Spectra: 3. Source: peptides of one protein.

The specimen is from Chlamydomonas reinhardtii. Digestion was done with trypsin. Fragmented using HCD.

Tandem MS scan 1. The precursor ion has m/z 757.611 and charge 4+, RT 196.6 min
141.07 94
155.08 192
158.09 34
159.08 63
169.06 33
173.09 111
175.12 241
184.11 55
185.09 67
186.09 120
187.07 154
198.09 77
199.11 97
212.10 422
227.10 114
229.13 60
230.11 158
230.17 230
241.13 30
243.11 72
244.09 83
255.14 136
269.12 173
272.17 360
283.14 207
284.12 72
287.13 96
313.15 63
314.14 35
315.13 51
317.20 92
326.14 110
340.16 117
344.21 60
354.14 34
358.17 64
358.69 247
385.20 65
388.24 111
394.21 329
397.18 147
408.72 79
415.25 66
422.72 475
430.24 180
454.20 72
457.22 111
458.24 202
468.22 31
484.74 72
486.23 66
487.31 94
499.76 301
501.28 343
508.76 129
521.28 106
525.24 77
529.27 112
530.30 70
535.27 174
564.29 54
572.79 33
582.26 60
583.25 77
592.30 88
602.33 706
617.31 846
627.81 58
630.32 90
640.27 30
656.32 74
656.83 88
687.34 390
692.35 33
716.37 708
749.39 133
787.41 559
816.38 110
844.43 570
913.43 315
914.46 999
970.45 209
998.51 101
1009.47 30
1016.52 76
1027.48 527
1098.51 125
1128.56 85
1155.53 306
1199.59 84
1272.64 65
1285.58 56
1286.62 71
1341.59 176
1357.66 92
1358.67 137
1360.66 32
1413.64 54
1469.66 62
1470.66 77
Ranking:
* (tmt)-NASDVAGATAGGAGAGTGAGEGAGGPEGEAGTPR	very high, 99%
Assignments: 141.07: int(AS-H2O), 155.08: int(GP), 158.09: y1-NH3, 159.08: int(AS), 169.06: int(GE-H2O), 173.09: int(AT), 175.12: y1, 186.09: int(AGG), 187.07: int(GE), 199.11: int(TP), 212.10: int(GGP), 227.10: int(PE), 230.11: int(GAT), 230.17: intact tag, 243.11: int(GGAG), 244.09: int(GEG), 255.14: y2-NH3, 272.17: y2, 283.14: int(AGGP), 284.12: int(GPE), 287.13: int(TAGG), 315.13: int(GAGE), 344.21: b1, 415.25: b2, 430.24: y4, 457.22: y9^2+, 501.28: y5, 617.31: b4, 630.32: y6, 687.34: y7, 716.37: b5, 787.41: b6, 816.38: y8, 844.43: b7, 913.43: y9, 970.45: y10, 998.51: b9-H2O, 1009.47: y11-H2O, 1016.52: b9, 1027.48: y11, 1098.51: y12, 1155.53: y13, 1272.64: b13, 1341.59: y15, 1469.66: y17, 1470.66: y17 M+1

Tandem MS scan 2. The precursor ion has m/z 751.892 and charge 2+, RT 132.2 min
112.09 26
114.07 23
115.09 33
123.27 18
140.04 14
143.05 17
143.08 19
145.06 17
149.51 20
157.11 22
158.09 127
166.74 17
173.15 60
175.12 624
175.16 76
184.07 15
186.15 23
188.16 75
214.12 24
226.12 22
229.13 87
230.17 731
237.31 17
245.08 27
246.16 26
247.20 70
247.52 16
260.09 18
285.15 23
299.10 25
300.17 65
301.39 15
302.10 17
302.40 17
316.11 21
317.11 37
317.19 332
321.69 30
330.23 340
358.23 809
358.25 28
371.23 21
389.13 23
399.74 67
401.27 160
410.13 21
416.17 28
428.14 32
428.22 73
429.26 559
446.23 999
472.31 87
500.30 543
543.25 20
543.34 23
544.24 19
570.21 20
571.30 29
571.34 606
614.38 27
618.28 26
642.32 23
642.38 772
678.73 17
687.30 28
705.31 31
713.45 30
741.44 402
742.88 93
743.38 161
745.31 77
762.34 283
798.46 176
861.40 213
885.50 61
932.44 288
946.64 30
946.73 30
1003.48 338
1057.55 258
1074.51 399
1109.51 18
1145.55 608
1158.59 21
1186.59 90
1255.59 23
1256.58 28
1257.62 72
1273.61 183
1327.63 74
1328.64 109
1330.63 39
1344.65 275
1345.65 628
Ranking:
* (tmt)-QAAAAVGSGDEAAR	very high, 99%
Assignments: 112.09: imm(R-NH3), 115.09: int(AA-CO), 143.08: int(AA), 145.06: int(GS), 157.11: y1-H2O, 158.09: y1-NH3, 175.12: y1, 214.12: int(AAA), 229.13: y2-NH3, 230.17: intact tag, 245.08: int(DE), 246.16: y2, 260.09: int(SGD), 285.15: int(AAAA), 300.17: y3-NH3, 302.10: int(GDE), 316.11: int(DEA), 317.11: int(GSGD), 317.19: y3, 330.23: a1, 358.23: b1, 389.13: int(SGDE), 401.27: a2, 428.22: y4-H2O, 429.26: b2, 446.23: y4, 472.31: a3, 500.30: b3, 543.25: y5-H2O, 543.34: a4, 544.24: y5-NH3, 571.34: b4, 614.38: a5, 618.28: y6, 642.38: b5, 705.31: y7, 713.45: a6, 741.44: b6, 742.88: precursor-H2O^2+, 743.38: precursor-NH3^2+, 745.31: y8-NH3, 762.34: y8, 798.46: b7, 861.40: y9, 885.50: b8, 932.44: y10, 1003.48: y11, 1057.55: b10, 1074.51: y12, 1145.55: y13, 1158.59: a11, 1186.59: b11, 1257.62: b12

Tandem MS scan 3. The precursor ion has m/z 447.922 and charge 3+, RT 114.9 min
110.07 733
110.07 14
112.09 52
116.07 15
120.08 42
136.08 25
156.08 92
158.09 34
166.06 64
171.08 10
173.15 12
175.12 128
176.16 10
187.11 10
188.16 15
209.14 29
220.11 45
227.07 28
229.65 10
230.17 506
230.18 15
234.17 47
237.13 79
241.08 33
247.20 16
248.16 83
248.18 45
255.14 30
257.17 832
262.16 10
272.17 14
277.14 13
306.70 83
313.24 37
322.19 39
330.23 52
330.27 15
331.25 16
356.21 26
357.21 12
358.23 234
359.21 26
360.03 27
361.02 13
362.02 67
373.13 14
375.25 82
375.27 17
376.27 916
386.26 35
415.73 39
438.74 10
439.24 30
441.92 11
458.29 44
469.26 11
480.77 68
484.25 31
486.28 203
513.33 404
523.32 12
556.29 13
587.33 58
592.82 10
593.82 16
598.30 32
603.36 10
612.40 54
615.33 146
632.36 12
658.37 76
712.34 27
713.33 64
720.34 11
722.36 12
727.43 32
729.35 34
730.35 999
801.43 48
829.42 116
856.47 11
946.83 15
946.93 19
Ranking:
* (tmt)-QQEDVHK(tmt)	very high, 99%
Assignments: 110.07: imm(H), 209.14: int(VH-CO), 230.17: intact tag, 237.13: int(VH), 257.17: y2^2+, 306.70: y3^2+, 330.23: a1, 358.23: b1, 373.13: int(QED), 376.27: y1, 441.92: precursor-H2O^3+, 458.29: a2, 469.26: b2-NH3, 484.25: y6-NH3^2+, 486.28: b2, 513.33: y2, 587.33: a3, 598.30: b3-NH3, 612.40: y3, 615.33: b3, 712.34: b4-H2O, 713.33: b4-NH3, 727.43: y4, 730.35: b4, 801.43: a5, 829.42: b5, 856.47: y5

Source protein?
Uncharacterized protein (CHLRE_03g212305v5, A0A2K3DZW8).

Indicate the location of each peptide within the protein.
QQEDVHK (218-224), NASDVAGATAGGAGAGTGAGEGAGGPEGEAGTPR (309-342), QAAAAVGSGDEAAR (523-536).

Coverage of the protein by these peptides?
55 of 931 residues, which is 6%.